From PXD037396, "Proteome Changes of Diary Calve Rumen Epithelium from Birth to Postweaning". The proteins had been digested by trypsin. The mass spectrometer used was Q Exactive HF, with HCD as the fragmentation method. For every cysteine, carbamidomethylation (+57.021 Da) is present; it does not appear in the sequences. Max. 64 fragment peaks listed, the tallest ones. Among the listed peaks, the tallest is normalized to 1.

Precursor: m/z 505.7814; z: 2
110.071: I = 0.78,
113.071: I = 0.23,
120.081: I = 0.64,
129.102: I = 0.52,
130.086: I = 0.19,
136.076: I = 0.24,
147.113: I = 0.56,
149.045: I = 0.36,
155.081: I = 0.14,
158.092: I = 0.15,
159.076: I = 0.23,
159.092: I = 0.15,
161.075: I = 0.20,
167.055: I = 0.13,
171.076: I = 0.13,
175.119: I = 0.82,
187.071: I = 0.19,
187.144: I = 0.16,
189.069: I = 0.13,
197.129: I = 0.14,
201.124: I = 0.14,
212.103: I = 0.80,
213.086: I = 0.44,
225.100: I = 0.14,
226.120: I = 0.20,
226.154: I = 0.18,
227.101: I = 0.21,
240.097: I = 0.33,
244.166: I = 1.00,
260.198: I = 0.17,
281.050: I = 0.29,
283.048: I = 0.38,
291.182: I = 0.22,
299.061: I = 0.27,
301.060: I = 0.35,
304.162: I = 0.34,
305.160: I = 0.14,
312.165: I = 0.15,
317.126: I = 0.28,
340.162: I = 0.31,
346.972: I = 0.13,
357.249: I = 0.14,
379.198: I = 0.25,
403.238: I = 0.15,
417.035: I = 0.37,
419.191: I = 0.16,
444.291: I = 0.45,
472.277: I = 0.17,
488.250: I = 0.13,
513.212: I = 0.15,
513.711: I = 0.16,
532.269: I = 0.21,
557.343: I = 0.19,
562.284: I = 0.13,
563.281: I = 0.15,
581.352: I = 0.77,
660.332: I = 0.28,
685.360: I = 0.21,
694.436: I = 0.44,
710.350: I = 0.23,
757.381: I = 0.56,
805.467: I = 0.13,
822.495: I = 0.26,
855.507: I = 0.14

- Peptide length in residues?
  9 residues.

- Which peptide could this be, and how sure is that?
  GMQLHGVLR
Conf.: almost certain

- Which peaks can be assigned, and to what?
  110.071 is H immonium, 158.092 is y1-NH3, 161.075 is a2, 175.119 is y1, 189.069 is b2, 291.182 is y5++, 317.126 is b3, 403.238 is y7-NH3++, 444.291 is y4, 581.352 is y5, 694.436 is y6, 805.467 is y7-NH3, 822.495 is y7